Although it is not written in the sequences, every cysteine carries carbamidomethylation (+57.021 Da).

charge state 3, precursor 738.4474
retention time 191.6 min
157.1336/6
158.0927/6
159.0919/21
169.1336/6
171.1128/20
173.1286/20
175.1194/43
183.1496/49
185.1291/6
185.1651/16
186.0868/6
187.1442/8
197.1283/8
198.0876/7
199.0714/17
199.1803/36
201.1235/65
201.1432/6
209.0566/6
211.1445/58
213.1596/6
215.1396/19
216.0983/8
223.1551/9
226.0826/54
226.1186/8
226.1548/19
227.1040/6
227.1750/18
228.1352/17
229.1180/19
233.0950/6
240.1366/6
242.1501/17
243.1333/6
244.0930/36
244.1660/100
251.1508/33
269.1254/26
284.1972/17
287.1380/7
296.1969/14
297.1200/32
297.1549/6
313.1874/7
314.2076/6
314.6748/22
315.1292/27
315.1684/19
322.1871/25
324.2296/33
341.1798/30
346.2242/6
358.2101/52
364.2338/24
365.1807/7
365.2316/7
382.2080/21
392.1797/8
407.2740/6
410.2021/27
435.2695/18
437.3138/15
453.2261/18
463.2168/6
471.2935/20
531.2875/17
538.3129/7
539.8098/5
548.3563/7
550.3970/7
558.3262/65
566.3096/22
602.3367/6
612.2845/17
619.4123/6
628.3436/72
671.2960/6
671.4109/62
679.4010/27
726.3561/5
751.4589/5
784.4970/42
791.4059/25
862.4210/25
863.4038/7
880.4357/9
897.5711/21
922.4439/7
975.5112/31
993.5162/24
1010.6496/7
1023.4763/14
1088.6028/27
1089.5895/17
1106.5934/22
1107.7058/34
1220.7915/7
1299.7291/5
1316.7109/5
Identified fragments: 244.1660 y2 | 358.2101 y3 | 471.2935 y4 | 558.3262 y5 | 671.4109 y6 | 784.4970 y7 | 897.5711 y8 | 1010.6496 y9 | 1107.7058 y10 | 1220.7915 y11 | 244.0930 b2 | 315.1292 b3 | 880.4357 b8 | 993.5162 b9 | 1106.5934 b10 | 602.3367 b11++ | 226.1548 y2-H2O | 341.1798 y3-NH3 | 226.0826 b2-H2O | 297.1200 b3-H2O | 410.2021 b4-H2O | 612.2845 b6-H2O | 726.3561 b7-NH3 | 862.4210 b8-H2O | 863.4038 b8-NH3 | 975.5112 b9-H2O | 1088.6028 b10-H2O | 1089.5895 b10-NH3 | 1299.7291 b12-NH3 | 216.0983 a2 | 287.1380 a3 | 157.1336 internal AL-CO | 158.0927 internal NA-CO | 173.1286 internal LS-CO | 183.1496 internal LP-CO | 185.1291 internal AL | 186.0868 internal NA | 199.1803 internal LL-CO | 201.1235 internal LS | 211.1445 internal LP | 223.1551 internal LH-CO | 227.1750 internal LL | 228.1352 internal LN | 251.1508 internal LH | 296.1969 internal LLS-H2O | 297.1549 internal SLN-H2O | 314.2076 internal LLS | 315.1684 internal SLN | 322.1871 internal ALH | 324.2296 internal LLP | 364.2338 internal LHL | 435.2695 internal ALHL | 437.3138 internal LLPL | 453.2261 internal MALH | 550.3970 internal PLLLL
Leading candidate: ENALMALHLLPLLLLSLNPK
Reliability: secure
Competing matches: none close
Modifications: none
Molecular formula: C103H177N25O26S
Error: +8.4 ppm
Share of listed intensity explained: 69%
Bonds covered: 13 of 19
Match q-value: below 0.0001
Observed mass: 2212.320 Da
Stretches of unproven order: E1-N2, L4-H8, P19-K20

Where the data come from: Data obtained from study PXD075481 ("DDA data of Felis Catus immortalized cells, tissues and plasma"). The analysed material came from Felis catus. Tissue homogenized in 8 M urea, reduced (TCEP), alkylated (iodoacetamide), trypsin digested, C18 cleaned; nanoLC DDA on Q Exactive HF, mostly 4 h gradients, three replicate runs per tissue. Sample conditions: material: brain tissue; health: healthy. The protease used was trypsin. Data were collected with HCD fragmentation on Q Exactive HF.